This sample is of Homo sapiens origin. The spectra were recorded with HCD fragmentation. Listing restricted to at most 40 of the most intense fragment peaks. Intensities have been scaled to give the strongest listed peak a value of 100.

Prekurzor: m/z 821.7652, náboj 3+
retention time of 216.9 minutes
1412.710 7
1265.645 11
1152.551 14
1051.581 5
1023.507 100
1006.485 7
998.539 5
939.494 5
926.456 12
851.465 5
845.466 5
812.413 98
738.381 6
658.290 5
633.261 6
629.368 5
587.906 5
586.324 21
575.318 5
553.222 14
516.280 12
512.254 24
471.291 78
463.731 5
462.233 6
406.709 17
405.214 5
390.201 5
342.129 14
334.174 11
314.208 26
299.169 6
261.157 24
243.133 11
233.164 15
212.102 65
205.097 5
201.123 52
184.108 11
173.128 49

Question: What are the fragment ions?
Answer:
mz,ion
261.16,y2
471.29,y4
586.32,y5
812.41,y7
406.71,y7(2+)
926.46,y8
463.73,y8(2+)
1023.51,y9
512.25,y9(2+)
1152.55,y10
1265.65,y11
1412.71,y12
201.12,b2
314.21,b3
1051.58,b9
1006.49,y9-17
516.28,b5-18
629.37,b6-18
173.13,a2
184.11,PN-28 internal
212.10,PN internal
243.13,LE internal
299.17,GLQ internal
334.17,IYG internal
342.13,PED internal
390.20,FLE internal
405.21,LQY internal
462.23,YGLQ internal
553.22,PNPED internal

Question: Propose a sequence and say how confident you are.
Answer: SIIYGLQYLFLEPNPEDPLNK
Confidence: confident, 99%

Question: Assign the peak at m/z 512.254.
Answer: For m/z 512.254, the assignment is y9(2+): the last 9 residues (PNPEDPLNK), charge 2+.

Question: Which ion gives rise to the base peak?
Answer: The identity of the m/z 1023.507 peak is y9: the last 9 residues (PNPEDPLNK), charge 1+.

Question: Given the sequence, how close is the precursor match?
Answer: Expected m/z 821.7651; deviation +0.2 ppm.